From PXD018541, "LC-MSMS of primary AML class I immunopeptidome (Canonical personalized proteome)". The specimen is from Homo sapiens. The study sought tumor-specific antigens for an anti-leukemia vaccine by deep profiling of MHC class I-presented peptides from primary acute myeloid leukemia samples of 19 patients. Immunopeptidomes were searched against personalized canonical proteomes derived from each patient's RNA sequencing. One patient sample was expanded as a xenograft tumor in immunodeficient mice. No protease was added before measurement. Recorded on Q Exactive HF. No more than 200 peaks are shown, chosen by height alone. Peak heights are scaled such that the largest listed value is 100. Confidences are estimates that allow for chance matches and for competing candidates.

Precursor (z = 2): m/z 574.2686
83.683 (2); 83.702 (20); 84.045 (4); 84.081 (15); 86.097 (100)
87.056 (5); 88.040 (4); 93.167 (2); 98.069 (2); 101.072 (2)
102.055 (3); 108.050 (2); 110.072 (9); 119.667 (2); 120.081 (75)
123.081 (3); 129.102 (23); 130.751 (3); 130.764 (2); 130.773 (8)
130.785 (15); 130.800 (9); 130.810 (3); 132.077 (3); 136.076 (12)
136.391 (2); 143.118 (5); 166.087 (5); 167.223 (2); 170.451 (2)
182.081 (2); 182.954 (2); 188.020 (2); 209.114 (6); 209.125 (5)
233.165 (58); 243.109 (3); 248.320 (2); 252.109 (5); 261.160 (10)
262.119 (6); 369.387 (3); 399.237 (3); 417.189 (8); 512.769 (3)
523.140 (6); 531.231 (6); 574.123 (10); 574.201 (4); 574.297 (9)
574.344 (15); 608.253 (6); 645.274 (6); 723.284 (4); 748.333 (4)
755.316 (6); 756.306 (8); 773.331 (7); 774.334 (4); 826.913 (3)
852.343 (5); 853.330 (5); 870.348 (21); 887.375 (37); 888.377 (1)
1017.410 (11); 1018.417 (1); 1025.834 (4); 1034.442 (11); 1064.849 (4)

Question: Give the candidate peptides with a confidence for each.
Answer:
1. IFNQNNHNF, probability 99%

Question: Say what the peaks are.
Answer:
- y1 +F, 166.087
- y3 +HN, 417.189
- y4 +N, 531.231
- y5 +N, 645.274
- y6 +Q, 773.331
- y7 +N, 887.375
- y8 +F, 1034.442
- b2 +IF, 261.160
- y2-H2O, 262.119
- y6-NH3, 756.306
- y7-NH3, 870.348
- y8-NH3, 1017.410
- a2, 233.165
- internal NQ, 243.109
- internal NH, 252.109
- imm. Q-NH3, 84.045
- imm. L/I, 86.097
- imm. N, 87.056
- imm. Q, 101.072
- imm. H, 110.072
- imm. F, 120.081
- y6 iso1, 774.334
- y7 iso1, 888.377
- y8-NH3 iso1, 1018.417

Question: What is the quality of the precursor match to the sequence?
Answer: m/z (calc) = 574.2676; error = +1.7 ppm.

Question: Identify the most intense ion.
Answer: At m/z 86.097 the ion is imm. L/I, which denotes the immonium ion of leucine or isoleucine.

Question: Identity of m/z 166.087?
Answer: m/z 166.087 = y1; the last residue (F), charge 1+.